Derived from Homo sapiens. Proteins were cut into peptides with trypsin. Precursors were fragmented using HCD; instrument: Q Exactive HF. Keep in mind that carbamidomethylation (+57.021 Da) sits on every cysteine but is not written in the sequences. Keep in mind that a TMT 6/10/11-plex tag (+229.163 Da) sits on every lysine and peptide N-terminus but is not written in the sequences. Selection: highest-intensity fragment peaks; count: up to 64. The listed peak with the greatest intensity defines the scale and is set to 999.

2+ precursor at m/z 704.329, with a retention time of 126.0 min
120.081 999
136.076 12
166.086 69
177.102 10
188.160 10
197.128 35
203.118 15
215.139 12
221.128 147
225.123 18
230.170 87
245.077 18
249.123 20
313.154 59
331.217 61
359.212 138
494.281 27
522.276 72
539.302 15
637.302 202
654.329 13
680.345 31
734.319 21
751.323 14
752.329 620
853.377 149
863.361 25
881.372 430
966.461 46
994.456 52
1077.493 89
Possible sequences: {"EYDDELTFF": 0.99}
PTMs: only the fixed ones
Bond coverage: 8 of 8
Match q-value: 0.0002
Protein match: Harmonin (USH1C, Q9Y6N9)
Position in protein: 544-552
Protein's organism: Homo sapiens
Stretches of unproven order: none
Annotation: 120.081 is immonium F | 136.076 is immonium Y | 166.086 is y(1) | 197.128 is internal LT-H2O | 215.139 is internal LT | 221.128 is internal TF-CO | 230.170 is cleaved tag | 245.077 is internal DE | 249.123 is internal TF | 313.154 is y(2) | 331.217 is a(1) | 359.212 is b(1) | 494.281 is a(2) | 522.276 is b(2) | 637.302 is b(3) | 734.319 is b(4)-H2O | 752.329 is b(4) | 853.377 is a(5) | 863.361 is b(5)-H2O | 881.372 is b(5) | 966.461 is a(6) | 994.456 is b(6) | 1077.493 is b(7)-H2O